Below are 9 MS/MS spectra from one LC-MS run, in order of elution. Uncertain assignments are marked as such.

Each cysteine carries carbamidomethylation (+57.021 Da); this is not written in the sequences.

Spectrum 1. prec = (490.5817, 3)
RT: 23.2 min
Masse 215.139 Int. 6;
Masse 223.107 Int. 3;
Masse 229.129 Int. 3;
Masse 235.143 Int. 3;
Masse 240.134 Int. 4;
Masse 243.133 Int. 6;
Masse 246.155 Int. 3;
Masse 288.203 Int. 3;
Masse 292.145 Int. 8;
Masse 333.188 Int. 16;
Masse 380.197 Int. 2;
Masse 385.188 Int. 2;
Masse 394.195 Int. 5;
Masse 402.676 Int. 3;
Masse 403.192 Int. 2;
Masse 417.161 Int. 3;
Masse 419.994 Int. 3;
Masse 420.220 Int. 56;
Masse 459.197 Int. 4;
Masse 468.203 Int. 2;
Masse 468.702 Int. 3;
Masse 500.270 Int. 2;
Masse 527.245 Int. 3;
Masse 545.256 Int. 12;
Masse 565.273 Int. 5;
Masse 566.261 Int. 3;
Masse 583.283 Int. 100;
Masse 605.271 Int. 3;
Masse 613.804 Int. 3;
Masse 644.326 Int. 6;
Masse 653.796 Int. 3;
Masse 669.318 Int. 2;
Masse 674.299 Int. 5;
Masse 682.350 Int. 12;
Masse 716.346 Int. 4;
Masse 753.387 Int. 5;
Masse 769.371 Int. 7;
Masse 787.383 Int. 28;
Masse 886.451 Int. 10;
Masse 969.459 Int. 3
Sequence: IEKESEAVYSSAR picked at isotope +1, probability 99%
PTMs: none
Elemental formula: C62H101N17O24
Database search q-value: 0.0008
Stretches of unproven order: I1-E2, K3-E4, S5-E6, A12-R13
Explained peaks: a2 = 215.139 | y2-17 = 229.129 | b2 = 243.133 | y2 = 246.155 | y5(2+) = 292.145 | y3 = 333.188 | b7-18(2+) = 385.188 | b7(2+) = 394.195 | y4-17 = 403.192 | int ESEA = 417.161 | y4 = 420.220 | b4 = 500.270 | y5-18 = 565.273 | y5-17 = 566.261 | y5 = 583.283 | y11(2+) = 613.804 | y12-18(2+) = 669.318 | y6 = 682.350 | b6 = 716.346 | y7 = 753.387 | b7-18 = 769.371 | b7 = 787.383 | b8 = 886.451 | y9 = 969.459

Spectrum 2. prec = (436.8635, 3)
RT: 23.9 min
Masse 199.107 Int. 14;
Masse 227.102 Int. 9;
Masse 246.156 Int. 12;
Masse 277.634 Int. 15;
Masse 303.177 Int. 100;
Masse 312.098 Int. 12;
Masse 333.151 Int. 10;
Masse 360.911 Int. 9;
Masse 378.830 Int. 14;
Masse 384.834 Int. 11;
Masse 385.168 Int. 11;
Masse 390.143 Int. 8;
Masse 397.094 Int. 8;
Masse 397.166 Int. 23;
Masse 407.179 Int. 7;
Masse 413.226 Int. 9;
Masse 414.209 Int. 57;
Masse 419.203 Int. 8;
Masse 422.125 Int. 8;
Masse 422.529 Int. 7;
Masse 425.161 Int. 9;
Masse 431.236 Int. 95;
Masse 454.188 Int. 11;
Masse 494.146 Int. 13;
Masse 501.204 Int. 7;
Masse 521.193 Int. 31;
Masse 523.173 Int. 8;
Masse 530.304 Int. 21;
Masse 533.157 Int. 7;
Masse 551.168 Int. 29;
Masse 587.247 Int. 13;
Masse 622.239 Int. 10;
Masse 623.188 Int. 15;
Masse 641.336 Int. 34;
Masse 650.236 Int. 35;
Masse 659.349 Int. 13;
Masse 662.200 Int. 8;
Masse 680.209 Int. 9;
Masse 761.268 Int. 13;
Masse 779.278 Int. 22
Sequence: VGPEGGEEVQGAR with an aluminium ion in place of three protons (+23.958 Da) (unlocalised), probability 40%
Explained peaks: int PE-28 = 199.107 | int PE = 227.102 | y2 = 246.156 | y3 = 303.177 | y11(3+) = 384.834 | y11(3+)+i = 385.168 | int EGGE[Cation:Al] = 397.094 | y4-18 = 413.226 | y4-17 = 414.209 | y4 = 431.236 | int PEGGE[Cation:Al] = 494.146 | y5 = 530.304 | a7 = 622.239 | int PEGGE[Cation:Al]E = 623.188 | y6-18 = 641.336 | b7 = 650.236 | y6 = 659.349 | b8-18 = 761.268 | b8 = 779.278

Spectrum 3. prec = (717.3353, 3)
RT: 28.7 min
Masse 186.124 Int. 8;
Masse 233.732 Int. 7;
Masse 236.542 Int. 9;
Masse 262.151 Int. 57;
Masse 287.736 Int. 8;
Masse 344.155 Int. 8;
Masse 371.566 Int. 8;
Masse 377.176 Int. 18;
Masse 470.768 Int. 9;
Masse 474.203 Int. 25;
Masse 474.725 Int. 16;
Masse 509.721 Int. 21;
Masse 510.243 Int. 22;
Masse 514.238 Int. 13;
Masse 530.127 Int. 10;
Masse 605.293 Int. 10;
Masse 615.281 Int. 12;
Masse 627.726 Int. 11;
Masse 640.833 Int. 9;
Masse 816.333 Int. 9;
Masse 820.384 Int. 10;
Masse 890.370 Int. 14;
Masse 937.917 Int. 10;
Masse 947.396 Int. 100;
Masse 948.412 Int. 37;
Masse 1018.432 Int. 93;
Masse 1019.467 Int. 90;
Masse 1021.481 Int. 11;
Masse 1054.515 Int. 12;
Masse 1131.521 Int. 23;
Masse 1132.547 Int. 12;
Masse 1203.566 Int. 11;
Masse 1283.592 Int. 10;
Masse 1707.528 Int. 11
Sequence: KFAEETGGQALAGGW[Dioxidation]THDSR, probability 90%
PTMs: dioxidation on W15
Elemental formula: C91H136N28O33
Error: +0.7 ppm
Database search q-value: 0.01
Stretches of unproven order: K1-F2, A3-E5, T6-G8, G14-W15, S19-R20
Explained peaks: y2 = 262.151 | int TGGQ = 344.155 | y3 = 377.176 | y8(2+) = 474.203 | b9(2+) = 474.725 | y9(2+) = 509.721 | b10(2+) = 510.243 | y4 = 514.238 | b5 = 605.293 | y5 = 615.281 | y6-17 = 816.333 | b8 = 820.384 | y7 = 890.370 | y18(2+) = 937.917 | y8 = 947.396 | y9 = 1018.432 | y10 = 1131.521

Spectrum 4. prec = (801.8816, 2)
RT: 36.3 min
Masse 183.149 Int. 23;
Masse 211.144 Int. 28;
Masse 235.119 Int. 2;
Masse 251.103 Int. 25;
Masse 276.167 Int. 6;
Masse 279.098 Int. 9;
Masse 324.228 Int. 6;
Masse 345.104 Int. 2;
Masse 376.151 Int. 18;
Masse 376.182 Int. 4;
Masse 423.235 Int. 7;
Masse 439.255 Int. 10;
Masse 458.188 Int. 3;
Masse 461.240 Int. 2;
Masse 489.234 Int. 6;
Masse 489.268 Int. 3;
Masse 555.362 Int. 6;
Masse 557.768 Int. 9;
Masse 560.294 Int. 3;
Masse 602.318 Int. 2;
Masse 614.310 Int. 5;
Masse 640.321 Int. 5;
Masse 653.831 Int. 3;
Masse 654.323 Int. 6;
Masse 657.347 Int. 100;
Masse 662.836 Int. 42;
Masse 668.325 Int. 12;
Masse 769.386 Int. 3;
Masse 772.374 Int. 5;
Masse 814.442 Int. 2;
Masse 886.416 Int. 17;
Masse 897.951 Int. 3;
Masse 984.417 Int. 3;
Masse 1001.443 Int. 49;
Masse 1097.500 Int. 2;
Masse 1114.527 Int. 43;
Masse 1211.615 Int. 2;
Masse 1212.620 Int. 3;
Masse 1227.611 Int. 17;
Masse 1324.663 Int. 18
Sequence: DYPLIDNDPHFTR, probability 99%
PTMs: none
Elemental formula: C72H103N19O23
Error: +0.8 ppm
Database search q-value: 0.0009
Stretches of unproven order: D1-Y2, T12-R13
Explained peaks: int PL-28 = 183.149 | int PL = 211.144 | int PH = 235.119 | a2 = 251.103 | y2 = 276.167 | b2 = 279.098 | int PLI = 324.228 | int DND = 345.104 | b3 = 376.151 | y3 = 423.235 | int PLID = 439.255 | int IDND = 458.188 | a4 = 461.240 | b4 = 489.234 | y9(2+) = 557.768 | y4 = 560.294 | b5 = 602.318 | y10(2+) = 614.310 | y5-17 = 640.321 | y11-18(2+) = 653.831 | y11-17(2+) = 654.323 | y5 = 657.347 | y11(2+) = 662.836 | int PLIDND = 668.325 | y6 = 772.374 | y7 = 886.416 | y8-17 = 984.417 | y8 = 1001.443 | y9-17 = 1097.500 | y9 = 1114.527 | y10 = 1227.611 | y11 = 1324.663

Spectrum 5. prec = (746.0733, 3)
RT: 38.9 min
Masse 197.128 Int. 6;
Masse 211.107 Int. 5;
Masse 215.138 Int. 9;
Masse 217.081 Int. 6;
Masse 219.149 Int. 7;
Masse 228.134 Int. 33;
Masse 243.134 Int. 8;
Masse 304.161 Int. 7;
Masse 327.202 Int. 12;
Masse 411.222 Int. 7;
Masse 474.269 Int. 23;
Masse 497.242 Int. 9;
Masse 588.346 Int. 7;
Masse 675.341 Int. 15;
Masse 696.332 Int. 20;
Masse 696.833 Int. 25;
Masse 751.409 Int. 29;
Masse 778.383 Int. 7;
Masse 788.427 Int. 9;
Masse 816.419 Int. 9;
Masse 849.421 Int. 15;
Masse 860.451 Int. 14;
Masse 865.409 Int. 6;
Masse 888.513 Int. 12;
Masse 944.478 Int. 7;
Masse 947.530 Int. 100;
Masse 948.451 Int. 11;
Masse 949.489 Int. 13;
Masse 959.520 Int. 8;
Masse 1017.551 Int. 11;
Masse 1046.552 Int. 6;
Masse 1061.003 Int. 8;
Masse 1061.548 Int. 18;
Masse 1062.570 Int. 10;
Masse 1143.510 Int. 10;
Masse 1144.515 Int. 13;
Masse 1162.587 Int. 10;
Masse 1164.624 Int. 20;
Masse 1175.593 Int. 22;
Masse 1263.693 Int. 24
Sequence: FVDKLEGAVSEIPVYTSKPR picked at isotope +1, probability 90%
PTMs: none
Elemental formula: C102H163N25O31
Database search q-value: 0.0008
Stretches of unproven order: F1-A8, P13-V14, T16-R20
Explained peaks: a2 = 219.149 | int GAV = 228.134 | y8(2+) = 474.269 | y5 = 588.346 | y6 = 751.409 | b8 = 860.451 | y8 = 947.530 | b9 = 959.520 | b10 = 1046.552 | b11 = 1175.593

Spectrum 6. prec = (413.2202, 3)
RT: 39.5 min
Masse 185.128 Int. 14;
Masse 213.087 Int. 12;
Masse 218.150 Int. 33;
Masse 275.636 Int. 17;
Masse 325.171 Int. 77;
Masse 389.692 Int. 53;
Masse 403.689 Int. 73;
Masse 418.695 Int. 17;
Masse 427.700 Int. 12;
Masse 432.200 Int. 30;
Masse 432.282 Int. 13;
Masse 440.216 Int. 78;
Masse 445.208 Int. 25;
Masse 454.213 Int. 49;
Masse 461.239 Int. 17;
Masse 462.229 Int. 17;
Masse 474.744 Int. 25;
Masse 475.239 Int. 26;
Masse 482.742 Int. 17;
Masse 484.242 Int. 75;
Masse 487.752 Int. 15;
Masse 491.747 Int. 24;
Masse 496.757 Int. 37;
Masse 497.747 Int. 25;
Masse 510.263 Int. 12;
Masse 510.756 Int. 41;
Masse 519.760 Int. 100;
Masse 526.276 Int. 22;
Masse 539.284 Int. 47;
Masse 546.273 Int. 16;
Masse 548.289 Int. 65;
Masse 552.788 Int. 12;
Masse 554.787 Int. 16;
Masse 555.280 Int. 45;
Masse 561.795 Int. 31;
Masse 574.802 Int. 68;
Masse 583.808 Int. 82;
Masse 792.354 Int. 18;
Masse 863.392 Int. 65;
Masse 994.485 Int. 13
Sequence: AALLNGVETLAK and a calcium ion in place of two protons (+37.947 Da), position not fixed by the fragments, probability 40%
Explained peaks: y2 = 218.150 | y4 = 432.282 | y9-18(2+) = 482.742 | y9(2+) = 491.747 | y10-18(2+) = 539.284 | y10(2+) = 548.289 | y11-18(2+) = 574.802 | y11(2+) = 583.808

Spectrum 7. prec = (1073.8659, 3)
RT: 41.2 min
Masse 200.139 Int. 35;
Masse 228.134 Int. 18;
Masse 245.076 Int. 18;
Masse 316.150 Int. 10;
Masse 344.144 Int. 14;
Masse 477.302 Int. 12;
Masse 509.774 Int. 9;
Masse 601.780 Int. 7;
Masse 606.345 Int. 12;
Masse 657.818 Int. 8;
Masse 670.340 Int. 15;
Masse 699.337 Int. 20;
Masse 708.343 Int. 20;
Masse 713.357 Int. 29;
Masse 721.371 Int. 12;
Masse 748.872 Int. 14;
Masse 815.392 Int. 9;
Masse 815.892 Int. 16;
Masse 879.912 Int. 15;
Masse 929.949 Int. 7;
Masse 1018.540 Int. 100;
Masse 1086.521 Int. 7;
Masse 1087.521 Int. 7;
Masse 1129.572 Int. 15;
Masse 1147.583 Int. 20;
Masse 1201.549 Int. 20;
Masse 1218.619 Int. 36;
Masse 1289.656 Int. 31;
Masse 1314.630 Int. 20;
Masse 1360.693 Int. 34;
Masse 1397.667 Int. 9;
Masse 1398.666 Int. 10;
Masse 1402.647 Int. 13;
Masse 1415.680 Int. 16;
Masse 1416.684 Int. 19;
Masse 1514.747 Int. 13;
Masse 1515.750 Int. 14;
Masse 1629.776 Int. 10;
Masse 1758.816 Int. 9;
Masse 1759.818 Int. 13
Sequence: NIEEARPFEDLTVDEVAAAEPSIDEKTTK picked at isotope +2, probability 99%
PTMs: none
Elemental formula: C138H221N35O53
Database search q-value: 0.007
Stretches of unproven order: N1-I2, E3-R6, P7-E9, P21-I23, K26-K29
Explained peaks: a2 = 200.139 | b2 = 228.134 | int ED = 245.076 | int TVD = 316.150 | int VDE = 344.144 | y4 = 477.302 | y9(2+) = 509.774 | y5 = 606.345 | b11(2+) = 657.818 | int PSIDEK = 670.340 | b12-18(2+) = 699.337 | b12(2+) = 708.343 | b6 = 713.357 | y6 = 721.371 | b13-18(2+) = 748.872 | b14(2+) = 815.392 | b14(2+)+i = 815.892 | b15(2+) = 879.912 | y9 = 1018.540 | b9 = 1086.521 | b9+i = 1087.521 | y10-18 = 1129.572 | y10 = 1147.583 | b10 = 1201.549 | y11 = 1218.619 | y12 = 1289.656 | b11 = 1314.630 | y13 = 1360.693 | b12-18 = 1397.667 | b12-18+i = 1398.666 | b12 = 1415.680 | b12+i = 1416.684 | b13 = 1514.747 | b13+i = 1515.750 | b14 = 1629.776 | b15 = 1758.816 | b15+i = 1759.818

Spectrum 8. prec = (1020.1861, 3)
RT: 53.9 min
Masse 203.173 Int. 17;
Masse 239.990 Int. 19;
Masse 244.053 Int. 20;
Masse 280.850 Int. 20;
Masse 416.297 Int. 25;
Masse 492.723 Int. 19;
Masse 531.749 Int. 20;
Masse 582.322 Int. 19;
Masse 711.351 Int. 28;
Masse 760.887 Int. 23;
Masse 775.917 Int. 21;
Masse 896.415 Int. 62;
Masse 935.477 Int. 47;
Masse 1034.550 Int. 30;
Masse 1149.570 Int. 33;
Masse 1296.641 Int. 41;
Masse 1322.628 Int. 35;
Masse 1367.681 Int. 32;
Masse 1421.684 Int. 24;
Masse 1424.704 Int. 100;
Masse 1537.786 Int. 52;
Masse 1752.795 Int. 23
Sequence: GSFKDVDFPSLEVVLGAFDVSSTEDIRK picked at isotope +1, probability 90%
PTMs: none
Elemental formula: C137H213N33O46
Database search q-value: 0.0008
Stretches of unproven order: G1-F8, P9-E12, S21-D25, I26-K28
Explained peaks: y3 = 416.297 | b10-18(2+) = 531.749 | b13(2+) = 711.351 | b14(2+) = 760.887 | b8 = 896.415 | y8 = 935.477 | y9 = 1034.550 | y10 = 1149.570 | y11 = 1296.641 | b12 = 1322.628 | y12 = 1367.681 | b13 = 1421.684 | y13 = 1424.704 | y14 = 1537.786

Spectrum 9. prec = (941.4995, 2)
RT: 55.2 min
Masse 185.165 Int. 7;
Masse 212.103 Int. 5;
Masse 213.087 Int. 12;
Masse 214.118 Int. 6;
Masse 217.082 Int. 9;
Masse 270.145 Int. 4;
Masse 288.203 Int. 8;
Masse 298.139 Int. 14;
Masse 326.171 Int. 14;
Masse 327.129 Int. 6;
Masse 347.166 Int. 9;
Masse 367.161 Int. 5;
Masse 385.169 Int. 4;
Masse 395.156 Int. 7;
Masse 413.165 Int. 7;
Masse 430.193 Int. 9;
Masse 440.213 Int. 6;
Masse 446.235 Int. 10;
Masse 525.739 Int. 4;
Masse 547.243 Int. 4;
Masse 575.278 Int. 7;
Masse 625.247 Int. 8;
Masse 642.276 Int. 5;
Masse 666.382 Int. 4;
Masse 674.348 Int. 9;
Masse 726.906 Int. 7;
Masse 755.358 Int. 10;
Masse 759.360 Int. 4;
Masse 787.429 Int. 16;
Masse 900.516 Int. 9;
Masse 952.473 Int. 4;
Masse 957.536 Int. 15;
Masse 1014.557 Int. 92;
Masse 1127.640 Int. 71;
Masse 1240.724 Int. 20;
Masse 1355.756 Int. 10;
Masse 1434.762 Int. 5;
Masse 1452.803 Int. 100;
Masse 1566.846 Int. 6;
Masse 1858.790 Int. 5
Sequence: N[Deamidated]TVNPDIIGGLIVEVGDR, probability 95%
PTMs: deamidation on N1
Elemental formula: C81H136N22O29
Error: +0.0 ppm
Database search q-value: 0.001
Stretches of unproven order: N1-T2, G16-R18
Explained peaks: int NP = 212.103 | int PD = 213.087 | int VN = 214.118 | b2 = 217.082 | b3-18 = 298.139 | int PDI = 326.171 | int NPD = 327.129 | y3 = 347.166 | b4-17 = 413.165 | b4 = 430.193 | int NPDI = 440.213 | y4 = 446.235 | y5 = 575.278 | b6-17 = 625.247 | b6 = 642.276 | y6 = 674.348 | y14(2+) = 726.906 | b7 = 755.358 | y7 = 787.429 | y8 = 900.516 | y9 = 957.536 | y10 = 1014.557 | y11 = 1127.640 | y12 = 1240.724 | y13 = 1355.756 | y14 = 1452.803 | y15 = 1566.846

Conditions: Organism: Thermochaetoides thermophila. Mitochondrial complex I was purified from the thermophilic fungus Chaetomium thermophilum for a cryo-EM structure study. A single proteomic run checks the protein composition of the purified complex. Experimental condition: material: purified mitochondrial complex I. Digestion enzyme: trypsin. Precursors were fragmented using HCD; instrument: Orbitrap Fusion Lumos.